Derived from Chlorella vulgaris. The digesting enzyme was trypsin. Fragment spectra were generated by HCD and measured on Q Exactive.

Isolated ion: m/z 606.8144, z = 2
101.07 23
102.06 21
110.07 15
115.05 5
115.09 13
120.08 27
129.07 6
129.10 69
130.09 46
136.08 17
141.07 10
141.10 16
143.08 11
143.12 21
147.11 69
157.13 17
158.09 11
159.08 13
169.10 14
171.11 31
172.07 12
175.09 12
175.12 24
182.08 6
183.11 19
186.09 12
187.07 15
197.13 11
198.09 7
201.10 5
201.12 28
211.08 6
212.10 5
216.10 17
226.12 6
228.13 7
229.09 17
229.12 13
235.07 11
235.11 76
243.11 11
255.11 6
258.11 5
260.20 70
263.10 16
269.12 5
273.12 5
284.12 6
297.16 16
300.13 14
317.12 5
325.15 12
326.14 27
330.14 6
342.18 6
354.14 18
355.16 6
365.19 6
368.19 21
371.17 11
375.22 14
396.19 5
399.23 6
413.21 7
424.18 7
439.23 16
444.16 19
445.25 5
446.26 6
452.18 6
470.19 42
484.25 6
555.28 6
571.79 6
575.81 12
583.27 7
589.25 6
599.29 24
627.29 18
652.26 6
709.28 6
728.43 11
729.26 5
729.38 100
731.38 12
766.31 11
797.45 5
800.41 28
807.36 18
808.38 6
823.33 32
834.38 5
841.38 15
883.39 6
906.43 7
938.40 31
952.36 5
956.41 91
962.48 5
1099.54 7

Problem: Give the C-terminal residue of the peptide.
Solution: Lysine (K).

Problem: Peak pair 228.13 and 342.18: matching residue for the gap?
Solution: It works out to 114.05, which fits asparagine (N) (residue mass 114.04).

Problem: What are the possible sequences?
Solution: LGGNAAPGEADIK [0.99]

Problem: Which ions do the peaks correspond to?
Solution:
102.06,imm E
129.10,y1-18
130.09,y1-17
143.12,a2
147.11,y1
171.11,b2
226.12,int APG
228.13,b3
229.09,int GGN
243.11,int GNA
258.11,int GEA
260.20,y2
284.12,int PGE
297.16,int AAPG
300.13,int GGNA
325.15,b4-17
342.18,b4
355.16,int APGE
365.19,y7(2+)
375.22,y3
396.19,b5-17
413.21,b5
446.26,y4
470.19,int PGEAD
484.25,b6
583.27,int PGEADI
729.38,y7
800.41,y8
1099.54,y12